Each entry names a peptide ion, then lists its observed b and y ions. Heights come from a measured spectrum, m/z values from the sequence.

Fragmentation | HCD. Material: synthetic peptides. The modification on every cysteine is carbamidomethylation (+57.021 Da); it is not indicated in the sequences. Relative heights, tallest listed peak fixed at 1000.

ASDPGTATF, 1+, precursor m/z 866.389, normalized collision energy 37
mz[159.08] = 369 <b2>
mz[166.09] = 414 <y1>
mz[267.13] = 1000 <y2>
mz[274.10] = 383 <b3>
mz[371.16] = 465 <b4>
mz[428.18] = 214 <b5>
mz[529.23] = 437 <b6>
mz[593.29] = 788 <y6>
mz[600.26] = 394 <b7>
mz[701.31] = 82 <b8>

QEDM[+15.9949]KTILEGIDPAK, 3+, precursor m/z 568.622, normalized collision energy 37
mz[147.11] = 208 <y1>
mz[218.15] = 148 <y2>
mz[315.20] = 1000 <y3>
mz[430.23] = 124 <y4>
mz[520.17] = 21 <b4>
mz[600.34] = 271 <y6>
mz[729.38] = 258 <y7>
mz[842.46] = 146 <y8>
mz[862.40] = 13 <b7>
mz[955.55] = 43 <y9>
mz[1056.59] = 19 <y10>

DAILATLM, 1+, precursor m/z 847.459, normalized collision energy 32
mz[187.07] = 95 <b2>
mz[263.14] = 116 <y2>
mz[300.16] = 1000 <b3>
mz[413.24] = 436 <b4>
mz[484.28] = 163 <b5>
mz[585.32] = 76 <b6>

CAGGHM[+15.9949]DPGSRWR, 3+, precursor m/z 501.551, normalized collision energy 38
mz[175.12] = 78 <y1>
mz[232.08] = 23 <b2>
mz[289.10] = 17 <b3>
mz[331.18] = 8 <y5 2+>
mz[361.20] = 17 <y2>
mz[379.71] = 1000 <y6 2+>
mz[450.16] = 70 <b9 2+>
mz[483.18] = 28 <b5>
mz[636.29] = 26 <y11 2+>
mz[661.35] = 19 <y5>
mz[745.24] = 22 <b7>
mz[758.41] = 131 <y6>

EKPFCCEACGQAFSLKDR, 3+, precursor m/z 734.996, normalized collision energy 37
mz[175.12] = 746 <y1>
mz[258.14] = 73 <b2>
mz[266.17] = 22 <y4 2+>
mz[290.15] = 238 <y2>
mz[309.68] = 68 <y5 2+>
mz[355.20] = 23 <b3>
mz[383.22] = 122 <y6 2+>
mz[418.24] = 370 <y3>
mz[418.73] = 54 <y7 2+>
mz[476.19] = 23 <b7 2+>
mz[482.76] = 15 <y8 2+>
mz[502.27] = 35 <b4>
mz[511.27] = 47 <y9 2+>
mz[531.32] = 318 <y4>
mz[618.36] = 939 <y5>
mz[626.81] = 43 <y11 2+>
mz[691.33] = 19 <y12 2+>
mz[765.43] = 1000 <y6>
mz[771.35] = 51 <y13 2+>
mz[822.33] = 34 <b6>
mz[836.46] = 855 <y7>
mz[851.36] = 102 <y14 2+>
mz[893.37] = 35 <b15 2+>
mz[924.89] = 34 <y15 2+>
mz[951.37] = 39 <b7>
mz[964.52] = 142 <y8>
mz[973.42] = 73 <y16 2+>
mz[1021.54] = 523 <y9>
mz[1181.57] = 337 <y10>
mz[1239.46] = 30 <b10>
mz[1252.61] = 231 <y11>
mz[1381.65] = 92 <y12>
mz[1541.68] = 78 <y13>
mz[1701.71] = 34 <y14>

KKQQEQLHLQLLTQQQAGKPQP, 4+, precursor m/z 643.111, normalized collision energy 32
mz[116.07] = 544 <y1>
mz[129.10] = 1000 <b2 2+>
mz[244.13] = 39 <y2>
mz[257.16] = 33 <b4 2+>
mz[257.20] = 59 <b2>
mz[341.18] = 441 <y3>
mz[421.24] = 152 <b10 3+>
mz[427.23] = 33 <y8 2+>
mz[458.93] = 99 <b11 3+>
mz[496.63] = 35 <b12 3+>
mz[510.78] = 95 <b8 2+>
mz[526.30] = 376 <y5>
mz[530.31] = 141 <b13 3+>
mz[567.32] = 210 <b9 2+>
mz[573.00] = 47 <b14 3+>
mz[597.34] = 602 <y6>
mz[615.68] = 61 <b15 3+>
mz[631.35] = 613 <b10 2+>
mz[687.90] = 825 <b11 2+>
mz[725.39] = 181 <y7>
mz[744.44] = 675 <b12 2+>
mz[794.96] = 323 <b13 2+>
mz[853.45] = 55 <y8>
mz[858.99] = 229 <b14 2+>
mz[923.02] = 125 <b15 2+>

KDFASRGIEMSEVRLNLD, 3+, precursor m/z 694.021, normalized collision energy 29
mz[134.04] = 102 <y1>
mz[244.13] = 98 <b2>
mz[247.13] = 87 <y2>
mz[391.20] = 38 <b3>
mz[438.24] = 29 <b8 2+>
mz[502.76] = 123 <b9 2+>
mz[568.28] = 47 <b10 2+>
mz[611.80] = 42 <b11 2+>
mz[630.36] = 38 <y5>
mz[676.32] = 94 <b12 2+>
mz[688.35] = 491 <y12 2+>
mz[725.85] = 28 <b13 2+>
mz[729.43] = 100 <y6>
mz[809.91] = 109 <y14 2+>
mz[845.43] = 196 <y15 2+>
mz[858.47] = 60 <y7>
mz[917.47] = 123 <b16 2+>
mz[918.97] = 644 <y16 2+>
mz[945.50] = 113 <y8>
mz[976.48] = 1000 <y17 2+>
mz[1004.52] = 32 <b9>
mz[1076.54] = 68 <y9>

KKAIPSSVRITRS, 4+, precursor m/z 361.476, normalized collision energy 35
mz[129.10] = 278 <b2 2+>
mz[257.20] = 77 <b2>
mz[328.23] = 63 <b3>
mz[334.86] = 94 <y9 3+>
mz[366.23] = 92 <y6 2+>
mz[409.75] = 416 <y7 2+>
mz[441.32] = 69 <b4>
mz[453.26] = 1000 <y8 2+>
mz[501.79] = 978 <y9 2+>

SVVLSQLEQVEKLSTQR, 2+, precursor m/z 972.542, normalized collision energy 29
mz[175.12] = 158 <y1>
mz[187.11] = 381 <b2>
mz[286.18] = 1000 <b3>
mz[399.26] = 185 <b4>
mz[404.23] = 159 <y3>
mz[486.29] = 141 <b5>
mz[491.26] = 527 <y4>
mz[604.34] = 363 <y5>
mz[614.35] = 123 <b6>
mz[665.87] = 88 <y11 2+>
mz[727.43] = 165 <b7>
mz[729.90] = 184 <y12 2+>
mz[732.44] = 421 <y6>
mz[773.42] = 600 <y13 2+>
mz[829.96] = 717 <y14 2+>
mz[856.48] = 95 <b8>
mz[861.48] = 523 <y7>
mz[879.49] = 771 <y15 2+>
mz[960.55] = 402 <y8>
mz[984.54] = 133 <b9>
mz[1083.60] = 135 <b10>
mz[1088.61] = 401 <y9>
mz[1217.65] = 865 <y10>
mz[1330.73] = 667 <y11>
mz[1453.83] = 229 <b13>
mz[1458.79] = 303 <y12>
mz[1545.82] = 665 <y13>
mz[1641.91] = 62 <b15>
mz[1658.91] = 273 <y14>

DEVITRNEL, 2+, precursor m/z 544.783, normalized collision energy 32
mz[132.10] = 47 <y1>
mz[245.08] = 1000 <b2>
mz[344.15] = 206 <b3>
mz[375.19] = 13 <y3>
mz[531.29] = 76 <y4>
mz[632.34] = 721 <y5>
mz[714.38] = 39 <b6>
mz[745.42] = 891 <y6>
mz[828.42] = 41 <b7>
mz[844.49] = 463 <y7>
mz[957.46] = 59 <b8>

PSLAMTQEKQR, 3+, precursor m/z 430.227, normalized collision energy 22
mz[175.12] = 26 <y1>
mz[185.09] = 138 <b2>
mz[216.14] = 16 <y3 2+>
mz[298.18] = 36 <b3>
mz[303.18] = 36 <y2>
mz[344.69] = 15 <y5 2+>
mz[369.21] = 34 <b4>
mz[395.21] = 51 <y6 2+>
mz[431.27] = 45 <y3>
mz[460.73] = 109 <y7 2+>
mz[496.25] = 353 <y8 2+>
mz[500.25] = 28 <b5>
mz[552.80] = 604 <y9 2+>
mz[560.32] = 59 <y4>
mz[596.31] = 1000 <y10 2+>
mz[601.30] = 100 <b6>
mz[688.37] = 26 <y5>
mz[729.36] = 7 <b7>
mz[789.42] = 46 <y6>
mz[920.46] = 20 <y7>
mz[991.50] = 22 <y8>

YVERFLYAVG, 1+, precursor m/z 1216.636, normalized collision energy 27
mz[548.28] = 475 <b4>
mz[808.44] = 213 <b6>
mz[825.46] = 919 <y7>
mz[1042.54] = 327 <b8>
mz[1141.60] = 1000 <b9>

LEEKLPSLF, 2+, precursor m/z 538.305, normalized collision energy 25
mz[166.09] = 838 <y1>
mz[243.13] = 607 <b2>
mz[279.17] = 177 <y2>
mz[355.71] = 9 <b6 2+>
mz[366.20] = 17 <y3>
mz[372.18] = 63 <b3>
mz[399.22] = 100 <b7 2+>
mz[455.77] = 156 <b8 2+>
mz[463.26] = 344 <y4>
mz[481.76] = 27 <y8 2+>
mz[500.27] = 110 <b4>
mz[576.34] = 61 <y5>
mz[613.36] = 245 <b5>
mz[704.43] = 135 <y6>
mz[710.41] = 37 <b6>
mz[797.44] = 512 <b7>
mz[833.48] = 1000 <y7>
mz[910.52] = 778 <b8>
mz[962.52] = 330 <y8>